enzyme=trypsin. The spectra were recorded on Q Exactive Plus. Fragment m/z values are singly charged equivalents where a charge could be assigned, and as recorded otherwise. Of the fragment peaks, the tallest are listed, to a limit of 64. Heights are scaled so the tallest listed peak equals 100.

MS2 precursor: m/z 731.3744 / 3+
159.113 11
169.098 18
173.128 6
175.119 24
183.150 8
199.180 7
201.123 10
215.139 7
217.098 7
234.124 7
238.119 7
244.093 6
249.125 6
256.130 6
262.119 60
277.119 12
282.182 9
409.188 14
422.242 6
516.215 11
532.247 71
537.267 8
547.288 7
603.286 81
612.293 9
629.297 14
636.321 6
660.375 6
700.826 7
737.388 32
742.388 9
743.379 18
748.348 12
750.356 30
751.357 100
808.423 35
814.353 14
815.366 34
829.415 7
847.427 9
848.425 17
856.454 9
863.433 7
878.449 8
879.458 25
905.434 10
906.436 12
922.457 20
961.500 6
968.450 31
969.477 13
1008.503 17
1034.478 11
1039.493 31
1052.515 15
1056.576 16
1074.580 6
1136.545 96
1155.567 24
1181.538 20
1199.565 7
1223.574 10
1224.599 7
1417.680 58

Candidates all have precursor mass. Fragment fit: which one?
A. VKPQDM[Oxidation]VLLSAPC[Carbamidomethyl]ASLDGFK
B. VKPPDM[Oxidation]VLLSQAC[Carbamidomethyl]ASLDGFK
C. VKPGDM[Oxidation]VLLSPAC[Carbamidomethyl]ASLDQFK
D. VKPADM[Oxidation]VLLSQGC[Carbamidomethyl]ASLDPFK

Option C, VKPGDM[Oxidation]VLLSPAC[Carbamidomethyl]ASLDQFK. b and y ions that find a matching peak: 1 for A, 2 for B, 13 for C and 0 for D.

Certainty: 98%
Assignments: 1136.55 [y10], 603.29 [y11-H2O(2+)], 808.42 [y7], 737.39 [y6], 1039.49 [y9], 968.45 [y8], 743.38 [b7], 848.43 [y15(2+)], 1056.58 [b10], 629.30 [internal-PGDM[Oxidation]VL], 516.22 [internal-PGDM[Oxidation]V], 1223.57 [y11], 856.45 [b8], 612.29 [y11(2+)], 537.27 [y4], 238.12 [internal-SPA-H2O], 256.13 [internal-SPA], 422.24 [y3]